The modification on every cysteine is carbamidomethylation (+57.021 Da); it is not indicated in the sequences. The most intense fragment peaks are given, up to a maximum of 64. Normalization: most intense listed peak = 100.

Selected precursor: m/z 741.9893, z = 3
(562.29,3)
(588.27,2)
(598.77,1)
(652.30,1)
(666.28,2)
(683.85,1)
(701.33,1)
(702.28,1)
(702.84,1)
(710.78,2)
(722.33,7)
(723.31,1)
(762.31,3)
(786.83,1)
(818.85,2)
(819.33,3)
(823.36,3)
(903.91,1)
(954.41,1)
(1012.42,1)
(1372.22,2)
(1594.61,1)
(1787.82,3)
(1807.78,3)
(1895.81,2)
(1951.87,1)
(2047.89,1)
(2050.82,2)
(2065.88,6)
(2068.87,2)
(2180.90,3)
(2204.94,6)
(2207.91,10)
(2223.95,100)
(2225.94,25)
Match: SADGSAVIQSYNDATCGTAGTR plus a sodium ion in place of a proton (+21.982 Da), site not determined, tentative
Precursor neutral mass: 2222.946 Da
Peak annotations: 2223.95 (p), 722.33 (y7), 2065.88 (y20), 823.36 (y8), 762.31 (y14^2), 562.29 (y6), 588.27 (b7), 818.85 (y15^2), 903.91 (y17^2), 2047.89 (y20-H2O), 701.33 (b8)

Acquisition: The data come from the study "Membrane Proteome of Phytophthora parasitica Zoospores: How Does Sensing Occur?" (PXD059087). The biological source of the sample is Phytophthora nicotianae. Experimental condition: material: zoospore cell body membrane fraction; time: zoospore stage; medium: V8 liquid medium, then 2% water agar for 7 days, zoospores released in water; extract: membrane-enriched (Mem-PER), SDS-PAGE gel band in-gel tryptic digest. Digestion enzyme: trypsin. Instrument used: timsTOF Pro.